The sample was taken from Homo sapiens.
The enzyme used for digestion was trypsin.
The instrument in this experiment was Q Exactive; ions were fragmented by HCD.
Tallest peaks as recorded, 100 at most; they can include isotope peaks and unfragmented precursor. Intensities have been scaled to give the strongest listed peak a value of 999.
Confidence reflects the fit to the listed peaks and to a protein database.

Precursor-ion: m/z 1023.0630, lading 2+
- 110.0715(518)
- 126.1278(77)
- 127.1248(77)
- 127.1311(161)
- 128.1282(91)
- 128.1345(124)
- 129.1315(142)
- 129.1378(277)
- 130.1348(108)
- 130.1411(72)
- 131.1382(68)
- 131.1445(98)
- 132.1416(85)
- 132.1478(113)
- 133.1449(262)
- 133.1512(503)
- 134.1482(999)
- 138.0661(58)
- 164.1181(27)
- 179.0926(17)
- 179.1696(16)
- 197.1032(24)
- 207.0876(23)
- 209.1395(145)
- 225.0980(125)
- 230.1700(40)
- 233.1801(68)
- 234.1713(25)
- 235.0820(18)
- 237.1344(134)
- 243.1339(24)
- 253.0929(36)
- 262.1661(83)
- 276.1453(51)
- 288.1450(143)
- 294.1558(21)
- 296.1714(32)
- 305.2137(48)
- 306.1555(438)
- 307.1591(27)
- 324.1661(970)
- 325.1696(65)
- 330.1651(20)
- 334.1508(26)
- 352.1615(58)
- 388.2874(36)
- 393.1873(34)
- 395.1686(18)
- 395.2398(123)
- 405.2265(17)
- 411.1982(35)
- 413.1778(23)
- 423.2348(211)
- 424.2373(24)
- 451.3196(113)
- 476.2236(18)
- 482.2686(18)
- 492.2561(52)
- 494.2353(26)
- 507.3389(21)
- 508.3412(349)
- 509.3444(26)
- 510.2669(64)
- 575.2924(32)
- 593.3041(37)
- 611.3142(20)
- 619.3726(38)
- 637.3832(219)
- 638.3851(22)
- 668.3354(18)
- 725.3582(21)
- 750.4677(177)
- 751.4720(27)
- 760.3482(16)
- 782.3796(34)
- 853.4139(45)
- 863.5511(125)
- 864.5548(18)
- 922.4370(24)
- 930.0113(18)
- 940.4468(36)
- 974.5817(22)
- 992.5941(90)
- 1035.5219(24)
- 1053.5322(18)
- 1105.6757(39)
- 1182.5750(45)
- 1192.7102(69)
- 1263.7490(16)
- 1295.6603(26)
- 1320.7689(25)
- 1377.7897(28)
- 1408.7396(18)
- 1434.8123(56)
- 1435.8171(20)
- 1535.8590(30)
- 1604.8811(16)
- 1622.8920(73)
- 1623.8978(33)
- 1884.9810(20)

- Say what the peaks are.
  - 134.15: reporter ion
- 324.17: b3
- 110.07: imm(H)
- 133.15: reporter ion
- 306.16: b3-H2O
- 508.34: y2
- 129.14: reporter ion
- 133.14: reporter ion
- 637.38: y3
- 423.23: b4
- 750.47: y4
- 127.13: reporter ion
- 209.14: internal HV-CO
- 129.13: reporter ion
- 237.13: internal HV
- 863.55: y5
- 225.10: internal SH
- 128.13: reporter ion
- 395.24: a4
- 451.32: y1
- 132.15: reporter ion
- 130.13: reporter ion
- 131.14: reporter ion
- 128.13: reporter ion
- 992.59: y6
- 132.14: reporter ion
- 126.13: reporter ion
- 127.12: reporter ion
- 1622.89: y14
- 130.14: reporter ion
- 1192.71: y8
- 131.14: reporter ion
- 325.17: b3 iso1
- 510.27: b5
- 1434.81: y12
- 492.26: b5-H2O
- 305.21: tag ion
- 853.41: b10
- 1182.58: b13
- 1105.68: y7
- 619.37: y3-H2O
- 593.30: b6-H2O
- 940.45: b11
- 411.20: internal SHVS
- 782.38: b9
- 1623.90: y14 iso1
- 296.17: a3
- 1535.86: y13
- 1377.79: y11
- 307.16: b3-H2O iso1
- 751.47: y4 iso1
- 509.34: y2 iso1
- 1295.66: b14
- 1320.77: y10
- 243.13: internal LE
- 424.24: b4 iso1
- 922.44: b11-H2O
- 197.10: internal SH-CO
- 1035.52: b12-H2O
- 207.09: internal SH-H2O
- 638.39: y3 iso1
- 974.58: y6-H2O
- 725.36: b8
- 330.17: internal SLE
- 1435.82: y12 iso1
- 611.31: b6
- 1408.74: b15
- 668.34: b7
- 930.01: y16^2
- 482.27: a5
- 864.55: y5 iso1
- 1053.53: b12
- 405.23: b4-H2O
- 1604.88: y14-H2O
- 1263.75: y9

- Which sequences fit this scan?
  VSHVSTGGGASLELLEGK[+304.2071]
Estimated confidence: 99%

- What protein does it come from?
  Phosphoglycerate kinase 1 (PGK1, P00558), residues 389 to 406; number of other genes with the same peptide: 1.

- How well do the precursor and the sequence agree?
  The calculated m/z comes out at 1023.0635, for an error of -0.5 ppm.